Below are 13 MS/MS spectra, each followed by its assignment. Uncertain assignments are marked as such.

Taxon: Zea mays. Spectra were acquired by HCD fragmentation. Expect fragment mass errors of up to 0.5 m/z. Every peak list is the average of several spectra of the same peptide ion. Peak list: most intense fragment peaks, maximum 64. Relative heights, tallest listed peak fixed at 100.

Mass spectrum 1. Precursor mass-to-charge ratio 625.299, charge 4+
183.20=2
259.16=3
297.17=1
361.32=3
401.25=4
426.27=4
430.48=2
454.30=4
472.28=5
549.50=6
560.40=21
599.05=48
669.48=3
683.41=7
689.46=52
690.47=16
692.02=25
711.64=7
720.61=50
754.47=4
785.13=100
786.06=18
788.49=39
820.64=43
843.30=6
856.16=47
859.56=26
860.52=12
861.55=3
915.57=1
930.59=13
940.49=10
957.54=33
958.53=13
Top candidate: RERDEVGDPAAEGGEAAVEEAAAAK [probable, 90%]
Mods: none | Bonds covered: 9 of 24
Peak identities:
- 430.48: y(9)²⁺
- 560.40: y(6)
- 599.05: b(11)²⁺
- 669.48: b(5)-NH3
- 689.46: y(7)
- 690.47: y(7) M+1
- 692.02: b(13)²⁺
- 711.64: b(14)-H2O²⁺
- 720.61: b(14)²⁺
- 785.13: b(15)²⁺
- 788.49: y(8)
- 820.64: b(16)²⁺
- 856.16: b(17)²⁺
- 859.56: y(9)
- 860.52: y(9) M+1
- 930.59: y(10)
- 940.49: b(8)-NH3
- 957.54: b(8)
- 958.53: b(8) M+1

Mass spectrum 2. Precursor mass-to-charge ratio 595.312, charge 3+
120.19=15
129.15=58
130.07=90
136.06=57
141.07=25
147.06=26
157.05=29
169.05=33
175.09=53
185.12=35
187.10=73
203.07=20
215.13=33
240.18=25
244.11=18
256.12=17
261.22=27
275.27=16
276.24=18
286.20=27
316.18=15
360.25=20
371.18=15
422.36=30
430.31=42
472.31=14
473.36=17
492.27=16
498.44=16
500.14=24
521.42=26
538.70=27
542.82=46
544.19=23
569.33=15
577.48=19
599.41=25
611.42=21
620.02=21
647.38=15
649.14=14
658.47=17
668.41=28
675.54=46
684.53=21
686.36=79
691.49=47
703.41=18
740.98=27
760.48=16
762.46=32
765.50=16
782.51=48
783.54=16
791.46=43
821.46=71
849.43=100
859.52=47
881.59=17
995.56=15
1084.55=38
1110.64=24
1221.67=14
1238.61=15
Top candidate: TTTLEQDNVNFVFKK [secure, 99%]
Mods: none | Bonds covered: 13 of 14
Peak identities:
- 120.19: imm(F)
- 129.15: y(1)-H2O
- 147.06: y(1)
- 175.09: a(2)
- 185.12: b(2)-H2O
- 203.07: b(2)
- 261.22: y(4)²⁺
- 275.27: y(2)
- 276.24: a(3)
- 286.20: b(3)-H2O
- 371.18: y(9)³⁺
- 422.36: y(3)
- 498.44: y(8)²⁺
- 521.42: y(4)
- 620.02: y(10)²⁺
- 668.41: y(5)
- 684.53: y(11)²⁺
- 740.98: y(12)²⁺
- 765.50: y(6)-NH3
- 782.51: y(6)
- 783.54: y(6) M+1
- 791.46: y(13)²⁺
- 881.59: y(7)
- 995.56: y(8)
- 1110.64: y(9)
- 1238.61: y(10)

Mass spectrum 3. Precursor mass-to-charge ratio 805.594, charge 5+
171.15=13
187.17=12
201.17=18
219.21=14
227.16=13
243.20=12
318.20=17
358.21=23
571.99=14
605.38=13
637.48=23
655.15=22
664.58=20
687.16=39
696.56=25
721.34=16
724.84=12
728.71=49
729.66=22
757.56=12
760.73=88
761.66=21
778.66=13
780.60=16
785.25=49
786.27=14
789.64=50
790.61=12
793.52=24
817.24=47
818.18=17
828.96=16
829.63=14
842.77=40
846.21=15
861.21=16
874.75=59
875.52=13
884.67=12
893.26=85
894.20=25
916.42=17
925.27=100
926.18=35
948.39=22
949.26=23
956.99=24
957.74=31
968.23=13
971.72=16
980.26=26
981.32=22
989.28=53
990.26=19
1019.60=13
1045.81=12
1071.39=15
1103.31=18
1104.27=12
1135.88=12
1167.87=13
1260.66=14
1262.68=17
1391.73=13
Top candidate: VAM(ox)ATFRPEGWEGEIEDLQTDIFVMNVERPPM(ox)RK [favoured, 70%]; or VAM(ox)ATFRPEGWEGEIEDLQTDIFVM(ox)NVERPPMRK [outside chance, 30%]
The doubt is over which residue is modified.
Peak identities under the best match:
- 171.15: b(2)
- 318.20: b(3)
- 571.99: y(9)²⁺
- 637.48: y(10)²⁺ or b(6)
- 687.16: y(11)²⁺
- 696.56: b(12)²⁺
- 724.84: b(13)²⁺
- 760.73: y(12)²⁺
- 789.64: b(14)²⁺
- 793.52: b(7)
- 817.24: y(13)²⁺
- 846.21: b(15)²⁺
- 874.75: y(14)²⁺
- 925.27: y(15)²⁺
- 968.23: b(17)²⁺
- 989.28: y(16)²⁺
- 1019.60: b(9)
- 1045.81: y(17)²⁺ or y(26)³⁺
- 1103.31: y(18)²⁺
- 1167.87: y(19)²⁺
- 1262.68: b(11)
- 1391.73: b(12)

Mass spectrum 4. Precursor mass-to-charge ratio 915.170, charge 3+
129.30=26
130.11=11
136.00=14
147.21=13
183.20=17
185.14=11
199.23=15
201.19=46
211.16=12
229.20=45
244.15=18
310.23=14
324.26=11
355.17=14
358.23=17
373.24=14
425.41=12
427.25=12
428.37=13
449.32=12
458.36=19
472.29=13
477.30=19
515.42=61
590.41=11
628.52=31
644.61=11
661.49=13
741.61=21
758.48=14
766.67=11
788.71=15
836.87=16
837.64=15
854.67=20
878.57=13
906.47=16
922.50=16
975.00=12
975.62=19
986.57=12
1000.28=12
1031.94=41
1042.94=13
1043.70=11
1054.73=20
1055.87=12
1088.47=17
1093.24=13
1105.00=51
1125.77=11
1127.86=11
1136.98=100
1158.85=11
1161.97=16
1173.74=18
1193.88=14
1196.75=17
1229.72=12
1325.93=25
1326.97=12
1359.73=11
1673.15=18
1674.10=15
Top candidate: VEENPLLEM(ox)PHLEAASILLIGPTLK [secure, 99%]
Mods: oxidation on M9 | Bonds covered: 18 of 24
Peak identities:
- 147.21: y(1)
- 201.19: a(2)
- 211.16: b(2)-H2O
- 229.20: b(2)
- 358.23: b(3)
- 458.36: y(4)
- 472.29: b(4)
- 515.42: y(5)
- 628.52: y(6)
- 741.61: y(7)
- 758.48: y(21)³⁺
- 788.71: y(15)²⁺
- 854.67: y(8)
- 906.47: b(8)-H2O
- 975.00: y(18)²⁺
- 1031.94: y(19)²⁺
- 1054.73: y(10)
- 1055.87: y(10) M+1
- 1088.47: y(20)²⁺
- 1125.77: y(11)
- 1127.86: y(21)-H2O²⁺
- 1136.98: y(21)²⁺
- 1193.88: y(22)²⁺
- 1196.75: y(12)
- 1325.93: y(13)
- 1326.97: y(13) M+1
- 1673.15: y(16)
- 1674.10: y(16) M+1

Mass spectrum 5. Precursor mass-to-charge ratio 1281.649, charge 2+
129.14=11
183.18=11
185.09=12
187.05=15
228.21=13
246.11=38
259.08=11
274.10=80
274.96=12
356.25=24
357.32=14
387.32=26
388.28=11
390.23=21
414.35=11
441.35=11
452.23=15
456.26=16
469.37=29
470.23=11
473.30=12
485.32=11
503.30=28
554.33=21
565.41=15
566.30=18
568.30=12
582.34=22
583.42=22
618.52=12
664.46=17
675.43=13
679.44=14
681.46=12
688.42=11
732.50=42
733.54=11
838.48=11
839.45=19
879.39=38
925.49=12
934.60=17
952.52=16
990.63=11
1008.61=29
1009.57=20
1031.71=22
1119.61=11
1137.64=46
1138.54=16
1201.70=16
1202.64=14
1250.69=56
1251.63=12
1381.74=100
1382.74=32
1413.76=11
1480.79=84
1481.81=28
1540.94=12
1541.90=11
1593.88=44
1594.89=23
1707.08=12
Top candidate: SWLNPSGNLLVMLEEFGGDLSGVK [secure, 99%]
Mods: none | Bonds covered: 16 of 23
Peak identities:
- 129.14: y(1)-H2O
- 228.21: y(2)-H2O
- 246.11: y(2) or a(2)
- 274.10: b(2)
- 387.32: b(3)
- 390.23: y(4)
- 473.30: a(4)
- 485.32: y(5)-H2O
- 503.30: y(5)
- 618.52: y(6)
- 675.43: y(7)
- 732.50: y(8)
- 733.54: y(8) M+1
- 838.48: b(8)-H2O
- 839.45: b(8)-NH3
- 879.39: y(9)
- 952.52: b(9)-NH3
- 990.63: y(10)-H2O
- 1008.61: y(10)
- 1009.57: y(10) M+1
- 1031.71: y(20)²⁺
- 1119.61: y(11)-H2O
- 1137.64: y(11)
- 1138.54: y(11) M+1
- 1250.69: y(12)
- 1251.63: y(12) M+1
- 1381.74: y(13)
- 1382.74: y(13) M+1
- 1480.79: y(14)
- 1481.81: y(14) M+1
- 1593.88: y(15)
- 1594.89: y(15) M+1
- 1707.08: y(16)

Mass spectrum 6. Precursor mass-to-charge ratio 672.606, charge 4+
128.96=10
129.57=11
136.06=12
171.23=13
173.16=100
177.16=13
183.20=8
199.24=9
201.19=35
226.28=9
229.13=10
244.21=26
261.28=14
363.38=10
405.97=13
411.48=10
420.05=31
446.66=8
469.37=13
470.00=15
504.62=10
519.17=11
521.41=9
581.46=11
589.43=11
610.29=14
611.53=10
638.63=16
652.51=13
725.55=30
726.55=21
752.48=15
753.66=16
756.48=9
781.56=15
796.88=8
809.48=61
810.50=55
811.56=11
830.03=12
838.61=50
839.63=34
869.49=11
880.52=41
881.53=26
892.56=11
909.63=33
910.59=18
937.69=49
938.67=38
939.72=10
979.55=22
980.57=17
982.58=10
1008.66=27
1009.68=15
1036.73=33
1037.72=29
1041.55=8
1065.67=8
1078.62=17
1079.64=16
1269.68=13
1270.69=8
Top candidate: SIVEEGGHFILTEGPLVQEAHSLPK [secure, 99%]
Mods: none | Bonds covered: 12 of 24
Peak identities:
- 173.16: a(2)
- 183.20: b(2)-H2O
- 201.19: b(2)
- 226.28: y(2)-H2O
- 244.21: y(2)
- 581.46: y(5)
- 638.63: y(12)²⁺
- 652.51: y(6)
- 753.66: y(14)²⁺
- 781.56: y(7)
- 796.88: y(22)³⁺
- 809.48: b(8)
- 830.03: y(23)³⁺
- 892.56: y(8)-NH3
- 909.63: y(8)
- 910.59: y(8) M+1
- 1008.66: y(9)
- 1009.68: y(9) M+1
- 1065.67: y(20)²⁺

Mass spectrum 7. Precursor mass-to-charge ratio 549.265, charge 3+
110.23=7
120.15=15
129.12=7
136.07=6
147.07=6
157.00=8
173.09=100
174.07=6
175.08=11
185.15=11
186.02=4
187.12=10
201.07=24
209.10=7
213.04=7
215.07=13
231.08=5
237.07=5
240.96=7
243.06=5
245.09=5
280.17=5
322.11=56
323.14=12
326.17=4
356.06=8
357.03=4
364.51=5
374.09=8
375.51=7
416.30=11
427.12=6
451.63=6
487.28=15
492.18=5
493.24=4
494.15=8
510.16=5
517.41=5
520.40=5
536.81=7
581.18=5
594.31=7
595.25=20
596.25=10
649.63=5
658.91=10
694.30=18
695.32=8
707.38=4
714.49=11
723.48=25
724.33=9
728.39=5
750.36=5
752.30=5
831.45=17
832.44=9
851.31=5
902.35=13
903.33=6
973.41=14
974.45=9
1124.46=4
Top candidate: SLEEDVAAHVTGDFR [secure, 99%]
Mods: none | Bonds covered: 12 of 14
Peak identities:
- 120.15: imm(F)
- 173.09: a(2)
- 175.08: y(1)
- 201.07: b(2)
- 322.11: y(2)
- 416.30: y(7)²⁺
- 451.63: y(8)²⁺
- 487.28: y(9)²⁺
- 494.15: y(4)
- 536.81: y(10)²⁺
- 594.31: y(11)²⁺
- 595.25: y(5)
- 596.25: y(5) M+1
- 658.91: y(12)²⁺
- 694.30: y(6)
- 695.32: y(6) M+1
- 714.49: y(13)-H2O²⁺
- 723.48: y(13)²⁺
- 831.45: y(7)
- 832.44: y(7) M+1
- 902.35: y(8)
- 903.33: y(8) M+1
- 973.41: y(9)
- 974.45: y(9) M+1

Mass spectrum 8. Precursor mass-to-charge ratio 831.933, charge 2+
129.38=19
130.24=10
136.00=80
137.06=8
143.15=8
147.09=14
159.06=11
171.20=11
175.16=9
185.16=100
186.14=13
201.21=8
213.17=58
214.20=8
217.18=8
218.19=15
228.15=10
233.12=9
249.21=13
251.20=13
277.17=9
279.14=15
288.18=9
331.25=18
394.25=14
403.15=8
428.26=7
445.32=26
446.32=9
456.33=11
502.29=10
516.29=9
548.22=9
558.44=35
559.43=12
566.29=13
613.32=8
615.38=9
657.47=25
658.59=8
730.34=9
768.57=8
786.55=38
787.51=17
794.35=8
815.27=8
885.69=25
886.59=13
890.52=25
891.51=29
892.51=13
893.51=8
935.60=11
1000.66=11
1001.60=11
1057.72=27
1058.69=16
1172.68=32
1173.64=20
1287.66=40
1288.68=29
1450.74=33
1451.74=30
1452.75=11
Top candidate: VLYDDGDVEVLNLAK [secure, 99%]
Mods: none | Bonds covered: 13 of 14
Peak identities:
- 136.00: imm(Y)
- 147.09: y(1)
- 185.16: a(2)
- 201.21: y(2)-NH3
- 213.17: b(2)
- 218.19: y(2)
- 331.25: y(3)
- 428.26: y(4)-NH3
- 445.32: y(4)
- 446.32: y(4) M+1
- 558.44: y(5)
- 559.43: y(5) M+1
- 657.47: y(6)
- 658.59: y(6) M+1
- 786.55: y(7)
- 787.51: y(7) M+1
- 885.69: y(8)
- 886.59: y(8) M+1
- 1000.66: y(9)
- 1057.72: y(10)
- 1058.69: y(10) M+1
- 1172.68: y(11)
- 1173.64: y(11) M+1
- 1287.66: y(12)
- 1288.68: y(12) M+1
- 1450.74: y(13)
- 1451.74: y(13) M+1

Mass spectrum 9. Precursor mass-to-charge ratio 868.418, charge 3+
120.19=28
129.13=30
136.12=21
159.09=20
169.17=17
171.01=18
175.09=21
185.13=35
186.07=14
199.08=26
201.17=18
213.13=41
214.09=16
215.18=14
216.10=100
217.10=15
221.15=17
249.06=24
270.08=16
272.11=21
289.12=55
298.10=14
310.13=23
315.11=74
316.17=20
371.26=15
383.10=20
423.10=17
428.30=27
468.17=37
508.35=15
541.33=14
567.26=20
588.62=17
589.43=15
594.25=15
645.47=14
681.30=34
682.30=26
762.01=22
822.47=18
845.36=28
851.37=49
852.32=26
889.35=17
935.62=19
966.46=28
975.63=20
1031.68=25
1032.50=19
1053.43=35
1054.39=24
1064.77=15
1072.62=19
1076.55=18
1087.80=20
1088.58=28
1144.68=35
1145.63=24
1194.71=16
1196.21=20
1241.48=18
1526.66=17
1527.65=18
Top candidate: TNVLLLGDHIGDLGMSDGLN(deam)YDNR [secure, 98%]
Mods: deamidation on N20 | Bonds covered: 13 of 23
Peak identities:
- 136.12: imm(Y)
- 175.09: y(1)
- 199.08: b(2)-NH3
- 216.10: b(2)
- 272.11: y(2)-NH3
- 289.12: y(2)
- 298.10: b(3)-NH3
- 315.11: b(3)
- 428.30: b(4)
- 541.33: b(5)
- 567.26: y(4)
- 681.30: b(13)²⁺
- 852.32: y(7)
- 889.35: y(16)²⁺
- 966.46: y(18)-H2O²⁺
- 975.63: y(18)²⁺
- 1054.39: y(9)
- 1076.55: b(10)
- 1088.58: y(20)²⁺
- 1144.68: y(21)²⁺
- 1194.71: y(22)²⁺
- 1527.65: y(14)

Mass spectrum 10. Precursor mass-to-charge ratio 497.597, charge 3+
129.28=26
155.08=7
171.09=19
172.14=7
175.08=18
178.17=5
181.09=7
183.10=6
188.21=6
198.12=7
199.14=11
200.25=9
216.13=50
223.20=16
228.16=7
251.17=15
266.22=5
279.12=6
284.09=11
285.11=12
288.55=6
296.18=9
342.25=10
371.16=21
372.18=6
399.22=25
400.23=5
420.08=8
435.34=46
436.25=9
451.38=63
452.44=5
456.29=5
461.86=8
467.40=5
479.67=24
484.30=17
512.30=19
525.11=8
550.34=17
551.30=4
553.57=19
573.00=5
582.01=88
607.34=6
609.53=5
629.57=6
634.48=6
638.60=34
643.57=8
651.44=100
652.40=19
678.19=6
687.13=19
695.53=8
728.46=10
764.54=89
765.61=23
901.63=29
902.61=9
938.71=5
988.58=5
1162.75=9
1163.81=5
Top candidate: TNIGGFHITDFLR [secure, 99%]
Mods: none | Bonds covered: 11 of 12
Peak identities:
- 175.08: y(1)
- 188.21: a(2)
- 198.12: b(2)-H2O
- 199.14: b(2)-NH3
- 216.13: b(2)
- 435.34: y(3)
- 436.25: y(3) M+1
- 451.38: y(7)²⁺
- 525.11: y(8)²⁺
- 550.34: y(4)
- 551.30: y(4) M+1
- 553.57: y(9)²⁺
- 573.00: y(10)-H2O²⁺
- 582.01: y(10)²⁺
- 629.57: y(11)-H2O²⁺
- 638.60: y(11)²⁺
- 651.44: y(5)
- 652.40: y(5) M+1
- 695.53: y(12)²⁺
- 764.54: y(6)
- 765.61: y(6) M+1
- 901.63: y(7)
- 902.61: y(7) M+1
- 1162.75: y(10)
- 1163.81: y(10) M+1

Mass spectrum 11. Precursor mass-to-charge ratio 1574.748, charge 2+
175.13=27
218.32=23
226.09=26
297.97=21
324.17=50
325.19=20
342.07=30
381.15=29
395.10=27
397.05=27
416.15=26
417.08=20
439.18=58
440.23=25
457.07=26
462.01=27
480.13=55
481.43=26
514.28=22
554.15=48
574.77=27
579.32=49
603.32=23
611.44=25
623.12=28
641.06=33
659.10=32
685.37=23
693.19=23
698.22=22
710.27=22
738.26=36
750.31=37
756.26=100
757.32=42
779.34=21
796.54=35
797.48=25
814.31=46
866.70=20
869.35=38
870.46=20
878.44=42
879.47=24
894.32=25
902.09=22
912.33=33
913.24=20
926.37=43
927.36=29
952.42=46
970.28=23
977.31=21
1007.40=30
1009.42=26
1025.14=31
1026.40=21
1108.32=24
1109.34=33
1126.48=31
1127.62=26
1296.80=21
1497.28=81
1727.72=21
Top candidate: VGPPEDDSDITPVVTESSANFIEGLVM(ox)DAK [probable, 90%]
Mods: oxidation on M27 | Bonds covered: 9 of 29
Peak identities:
- 218.32: y(2)
- 226.09: a(3)
- 462.01: b(5)-H2O or y(4)-H2O
- 480.13: y(4) or b(5)
- 579.32: y(5)
- 710.27: b(7)
- 779.34: b(8)-H2O
- 814.31: y(15)²⁺
- 878.44: y(8)
- 879.47: y(8) M+1
- 894.32: b(9)-H2O
- 912.33: b(9)
- 913.24: b(9) M+1
- 1007.40: b(10)-H2O
- 1025.14: b(10)
- 1108.32: b(11)-H2O
- 1126.48: b(11)
- 1127.62: b(11) M+1
- 1727.72: y(16)

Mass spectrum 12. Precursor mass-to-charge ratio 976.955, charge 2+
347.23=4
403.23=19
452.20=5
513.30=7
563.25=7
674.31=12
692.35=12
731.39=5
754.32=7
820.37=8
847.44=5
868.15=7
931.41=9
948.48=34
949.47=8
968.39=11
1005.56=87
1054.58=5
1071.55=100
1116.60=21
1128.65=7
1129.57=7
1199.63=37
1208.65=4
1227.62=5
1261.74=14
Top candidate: SMSEQEKQPYVDQAGQK [probable, 90%]
Mods: none | Bonds covered: 7 of 16
Peak identities:
- 403.23: y(4)
- 513.30: y(5)-H2O
- 563.25: b(5)
- 674.31: b(6)-H2O
- 692.35: b(6)
- 820.37: b(7)
- 868.15: y(15)²⁺
- 931.41: b(8)-NH3
- 948.48: b(8)
- 949.47: b(8) M+1
- 1005.56: y(9)
- 1116.60: y(10)-NH3
- 1208.65: b(10)
- 1261.74: y(11)

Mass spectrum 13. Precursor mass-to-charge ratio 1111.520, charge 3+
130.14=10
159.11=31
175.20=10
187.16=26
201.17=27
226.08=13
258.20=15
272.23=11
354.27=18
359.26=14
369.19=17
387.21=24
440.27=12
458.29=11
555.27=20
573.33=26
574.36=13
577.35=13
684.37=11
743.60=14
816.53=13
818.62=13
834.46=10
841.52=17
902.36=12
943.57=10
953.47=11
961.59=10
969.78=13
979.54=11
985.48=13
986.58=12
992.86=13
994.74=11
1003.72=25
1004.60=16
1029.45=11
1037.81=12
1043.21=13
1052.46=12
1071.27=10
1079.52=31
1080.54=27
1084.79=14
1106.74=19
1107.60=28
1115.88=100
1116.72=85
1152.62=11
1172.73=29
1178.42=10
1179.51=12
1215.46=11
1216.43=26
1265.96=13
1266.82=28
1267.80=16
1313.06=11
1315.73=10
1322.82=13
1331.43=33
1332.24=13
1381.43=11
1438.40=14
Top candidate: SVAEADVETSLPQQ(deam)AFEDVHVHTYTAEETK [uncertain, 55%]; or SVAEADVETSLPQ(deam)QAFEDVHVHTYTAEETK [uncertain, 45%]
The doubt is over which residue is modified.
Peak identities under the best match:
- 130.14: y(1)-NH3
- 159.11: a(2)
- 187.16: b(2)
- 258.20: b(3)
- 359.26: y(3)-H2O or a(4)
- 369.19: b(4)-H2O
- 387.21: b(4)
- 440.27: b(5)-H2O
- 458.29: b(5)
- 555.27: b(6)-H2O
- 573.33: b(6)
- 574.36: b(6) M+1
- 577.35: y(5)
- 841.52: y(7)
- 902.36: b(9) or b(17)²⁺
- 1003.72: y(17)²⁺
- 1029.45: b(28)³⁺
- 1079.52: y(9)
- 1080.54: y(9) M+1
- 1115.88: y(19)²⁺
- 1172.73: y(20)²⁺
- 1216.43: y(21)²⁺
- 1266.82: y(22)²⁺
- 1315.73: y(11)
- 1331.43: y(23)²⁺
- 1438.40: y(25)²⁺